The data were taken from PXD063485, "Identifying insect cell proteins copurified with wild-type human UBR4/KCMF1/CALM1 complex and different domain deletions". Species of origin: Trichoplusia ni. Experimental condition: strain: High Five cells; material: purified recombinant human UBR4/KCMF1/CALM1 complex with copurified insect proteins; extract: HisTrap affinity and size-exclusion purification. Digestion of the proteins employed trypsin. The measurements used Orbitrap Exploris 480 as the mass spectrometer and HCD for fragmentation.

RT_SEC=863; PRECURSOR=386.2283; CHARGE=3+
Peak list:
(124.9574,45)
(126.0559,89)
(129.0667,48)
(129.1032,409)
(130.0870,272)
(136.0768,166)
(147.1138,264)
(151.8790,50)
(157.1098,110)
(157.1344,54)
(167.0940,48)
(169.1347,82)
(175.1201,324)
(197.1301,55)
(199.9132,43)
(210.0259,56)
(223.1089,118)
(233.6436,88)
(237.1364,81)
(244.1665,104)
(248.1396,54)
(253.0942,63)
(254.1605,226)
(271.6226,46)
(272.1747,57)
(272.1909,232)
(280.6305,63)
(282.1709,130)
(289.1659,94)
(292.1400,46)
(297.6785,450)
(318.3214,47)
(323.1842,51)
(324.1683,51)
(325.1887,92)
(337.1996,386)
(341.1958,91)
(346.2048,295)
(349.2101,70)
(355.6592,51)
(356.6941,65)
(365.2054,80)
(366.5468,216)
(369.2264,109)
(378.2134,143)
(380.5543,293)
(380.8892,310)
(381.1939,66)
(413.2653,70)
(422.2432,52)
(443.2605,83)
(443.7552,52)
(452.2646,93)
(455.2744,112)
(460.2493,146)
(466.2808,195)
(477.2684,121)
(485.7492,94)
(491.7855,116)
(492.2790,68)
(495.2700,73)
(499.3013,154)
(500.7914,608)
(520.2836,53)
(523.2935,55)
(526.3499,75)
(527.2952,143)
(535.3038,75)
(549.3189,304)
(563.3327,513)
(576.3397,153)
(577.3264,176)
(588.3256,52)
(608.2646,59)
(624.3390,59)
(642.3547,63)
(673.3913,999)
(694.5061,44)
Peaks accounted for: 673.39 is b6-H2O, 500.79 is y9++, 563.33 is y5, 297.68 is b5++, 337.20 is b6-H2O++, 175.12 is y1, 380.89 is parent-NH3+++ 13C, 346.20 is b6++, 380.55 is parent-NH3+++, 254.16 is b2, 466.28 is y4, 577.33 is b5-NH3, 576.34 is b5-H2O, 282.17 is y5++, 491.79 is b9++, 157.11 is y1-H2O, 369.23 is y3, 289.17 is b5-NH3++, 452.26 is y8++, 341.20 is b3, 233.64 is y4++, 443.26 is b8++, 237.14 is b2-NH3, 535.30 is PSPRP internal, 492.28 is y9-NH3++, 272.17 is y2, 443.76 is y8-NH3++, 323.18 is b3-H2O, 324.17 is b3-NH3
Ranked matches:
1) RPSPRPPPPR	high, 99%
Theoretical neutral mass: 1155.6625 Da
Error: +0.5 ppm
Protein match: RNA-binding protein with serine-rich domain 1-A-like isoform X1 (LOC113498912, A0A7E5W2Y7)
Residues: 233-242
Order not fixed by the main ion series: P4-R5